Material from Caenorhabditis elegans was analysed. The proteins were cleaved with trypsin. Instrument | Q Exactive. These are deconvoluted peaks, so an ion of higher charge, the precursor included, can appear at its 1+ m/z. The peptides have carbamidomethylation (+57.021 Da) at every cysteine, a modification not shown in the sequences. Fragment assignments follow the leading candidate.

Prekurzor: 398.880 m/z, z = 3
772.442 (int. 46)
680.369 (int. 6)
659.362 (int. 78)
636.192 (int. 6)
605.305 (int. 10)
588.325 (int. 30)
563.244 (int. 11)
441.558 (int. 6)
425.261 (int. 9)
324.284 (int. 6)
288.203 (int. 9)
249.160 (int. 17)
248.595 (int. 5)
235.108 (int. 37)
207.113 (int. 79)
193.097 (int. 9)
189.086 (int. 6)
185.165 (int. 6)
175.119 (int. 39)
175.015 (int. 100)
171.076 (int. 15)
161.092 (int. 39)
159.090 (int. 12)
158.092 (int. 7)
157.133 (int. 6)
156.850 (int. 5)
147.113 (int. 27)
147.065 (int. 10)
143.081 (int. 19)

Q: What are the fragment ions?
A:
* 175.119 = y_1 +R
* 288.203 = y_2 +L
* 425.261 = y_3 +H
* 588.325 = y_4 +Y
* 659.362 = y_5 +A
* 772.442 = y_6 +L
* 189.086 = b_2 +ST
* 158.092 = y_1-NH3
* 171.076 = b_2-H2O
* 161.092 = a_2
* 207.113 = internal AY-CO
* 235.108 = internal AY

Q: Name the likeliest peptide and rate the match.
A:
* STAYLAYHLR, secure